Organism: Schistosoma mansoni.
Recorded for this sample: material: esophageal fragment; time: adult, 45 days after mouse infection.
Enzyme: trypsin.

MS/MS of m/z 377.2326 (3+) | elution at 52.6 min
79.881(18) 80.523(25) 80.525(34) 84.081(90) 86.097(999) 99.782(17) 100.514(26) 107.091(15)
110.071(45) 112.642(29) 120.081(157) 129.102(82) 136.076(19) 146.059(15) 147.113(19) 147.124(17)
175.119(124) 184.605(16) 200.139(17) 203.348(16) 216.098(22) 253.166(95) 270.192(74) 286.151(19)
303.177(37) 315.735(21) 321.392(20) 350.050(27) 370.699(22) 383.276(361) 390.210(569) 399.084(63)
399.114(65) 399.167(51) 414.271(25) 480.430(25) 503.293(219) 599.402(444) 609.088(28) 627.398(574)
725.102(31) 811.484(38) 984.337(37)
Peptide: IRIPFISQR [99%]
Modified residues: none
Elemental formula: C52H88N16O12
Calculated monoisotopic mass: 1128.6768 Da
Mass error: -0.7 ppm
Matched intensity: 79%
Protein's organism: Schistosoma mansoni
Observed mass: 1128.676 Da
Order taken from the database: I1-R2, P4-F5
Ions assigned: 86.097 L/I immonium; 120.081 F immonium; 175.119 y1; 216.098 int. SQ; 253.166 b2-NH3; 270.192 b2; 286.151 y2-NH3; 303.177 y2; 383.276 b3; 390.210 y3; 503.293 y4; 599.402 a5; 627.398 b5